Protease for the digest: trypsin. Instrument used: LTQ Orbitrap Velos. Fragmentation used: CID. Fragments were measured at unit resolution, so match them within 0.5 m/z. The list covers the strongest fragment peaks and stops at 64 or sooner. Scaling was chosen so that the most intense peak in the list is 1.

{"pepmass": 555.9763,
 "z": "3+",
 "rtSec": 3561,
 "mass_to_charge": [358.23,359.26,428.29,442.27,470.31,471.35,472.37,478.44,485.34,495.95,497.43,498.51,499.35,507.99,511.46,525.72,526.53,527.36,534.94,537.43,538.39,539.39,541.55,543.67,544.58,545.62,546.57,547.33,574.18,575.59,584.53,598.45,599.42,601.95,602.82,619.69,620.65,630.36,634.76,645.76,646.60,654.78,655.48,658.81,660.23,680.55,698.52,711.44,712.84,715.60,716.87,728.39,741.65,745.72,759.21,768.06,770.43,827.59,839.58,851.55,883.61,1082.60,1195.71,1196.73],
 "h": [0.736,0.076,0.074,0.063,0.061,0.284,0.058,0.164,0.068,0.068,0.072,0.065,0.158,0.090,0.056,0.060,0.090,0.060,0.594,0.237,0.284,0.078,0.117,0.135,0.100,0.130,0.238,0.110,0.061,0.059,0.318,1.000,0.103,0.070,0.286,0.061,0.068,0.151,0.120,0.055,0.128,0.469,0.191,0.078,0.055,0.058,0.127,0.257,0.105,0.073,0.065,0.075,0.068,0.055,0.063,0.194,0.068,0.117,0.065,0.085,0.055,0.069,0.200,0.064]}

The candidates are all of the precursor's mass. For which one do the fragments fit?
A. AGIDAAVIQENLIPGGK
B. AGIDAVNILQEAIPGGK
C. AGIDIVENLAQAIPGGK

Choice A, AGIDAAVIQENLIPGGK.

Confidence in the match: 0.99
Interpreted peaks: 598.45 (b7 or b12^2); 358.23 (y4); 534.94 (y10^2); 654.78 (b13^2); 584.53 (y6 or y11^2); 471.35 (y5); 711.44 (b8); 1195.71 (b12); 478.44 (y9^2); 499.35 (b6); 698.52 (y7); 827.59 (y8); 712.84 (y14^2); 359.26 (y4 isotope); 428.29 (b5); 1082.60 (b11); 839.58 (b9); 1196.73 (b12 isotope); 680.55 (y7-H2O); 472.37 (y5 isotope)